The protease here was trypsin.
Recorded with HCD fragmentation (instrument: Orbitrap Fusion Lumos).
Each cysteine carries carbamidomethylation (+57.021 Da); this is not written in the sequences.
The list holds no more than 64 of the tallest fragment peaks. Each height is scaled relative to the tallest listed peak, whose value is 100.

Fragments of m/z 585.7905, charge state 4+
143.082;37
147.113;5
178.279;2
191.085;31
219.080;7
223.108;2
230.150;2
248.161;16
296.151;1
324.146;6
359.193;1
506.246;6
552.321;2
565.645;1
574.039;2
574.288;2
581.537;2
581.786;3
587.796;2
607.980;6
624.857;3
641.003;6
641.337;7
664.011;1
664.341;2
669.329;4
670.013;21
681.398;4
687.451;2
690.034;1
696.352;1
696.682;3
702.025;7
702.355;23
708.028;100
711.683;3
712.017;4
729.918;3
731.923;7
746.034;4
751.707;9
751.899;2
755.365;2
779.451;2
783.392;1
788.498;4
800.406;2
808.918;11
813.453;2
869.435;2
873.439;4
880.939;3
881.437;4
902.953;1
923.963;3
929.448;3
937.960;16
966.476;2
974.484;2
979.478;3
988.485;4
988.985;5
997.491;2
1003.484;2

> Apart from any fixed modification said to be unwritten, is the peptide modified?
No, none.

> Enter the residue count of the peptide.
Peptide length = 19 residues.

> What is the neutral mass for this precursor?
2339.133 Da, found by subtracting 1.00728 from the m/z and multiplying the difference by 4.

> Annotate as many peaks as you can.
147.113 y1 +K | 248.161 y2 +T | 506.246 y4 +EE | 587.796 y9^2 | 669.329 y10^2 +Y | 607.980 y14^3 | 641.003 y15^3 +V | 670.013 y16^3 +S | 708.028 y17^3 +N | 751.707 y18^3 +M | 219.080 b2 +SM | 230.150 y2-H2O | 359.193 y3-H2O | 902.953 y14-NH3^2 | 191.085 a2 | 581.537 prec-NH3^4 | 581.786 prec-NH3^4 13C | 641.337 y15^3 13C

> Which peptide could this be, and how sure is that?
#1 SMNSVTRNLYHRFIDEETK 99%